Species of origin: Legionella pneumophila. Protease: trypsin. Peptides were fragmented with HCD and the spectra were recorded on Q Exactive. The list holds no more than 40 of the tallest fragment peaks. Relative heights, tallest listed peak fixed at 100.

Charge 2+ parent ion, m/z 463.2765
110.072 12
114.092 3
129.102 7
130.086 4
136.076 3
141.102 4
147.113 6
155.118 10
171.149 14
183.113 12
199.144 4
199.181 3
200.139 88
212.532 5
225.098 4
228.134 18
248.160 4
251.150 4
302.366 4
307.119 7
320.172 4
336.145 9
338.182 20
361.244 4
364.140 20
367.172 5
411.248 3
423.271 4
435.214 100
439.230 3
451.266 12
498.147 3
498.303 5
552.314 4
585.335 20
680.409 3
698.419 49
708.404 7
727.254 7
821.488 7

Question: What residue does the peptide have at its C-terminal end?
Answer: K, that is, lysine.

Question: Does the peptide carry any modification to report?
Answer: The answer is no.

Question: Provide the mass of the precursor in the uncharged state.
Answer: Taking the proton mass 1.00728 off the m/z and then multiplying by 2 gives 924.538 Da.

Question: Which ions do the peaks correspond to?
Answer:
- 110.072: imm H
- 129.102: y1-H2O+
- 130.086: y1-NH3+
- 147.113: y1+
- 200.139: a2+
- 225.098: int(SH)
- 228.134: b2+
- 248.160: y2+
- 251.150: int(HI)
- 320.172: int(ISH-H2O)
- 338.182: int(ISH)
- 361.244: y3+
- 439.230: int(SHIT)
- 451.266: int(IISH)
- 498.303: y4+
- 585.335: y5+
- 680.409: y6-H2O+
- 698.419: y6+

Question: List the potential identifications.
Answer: {"NIISHITK": 0.99}

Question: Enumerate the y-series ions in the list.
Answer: y1, y2, y3, y4, y5 and y6.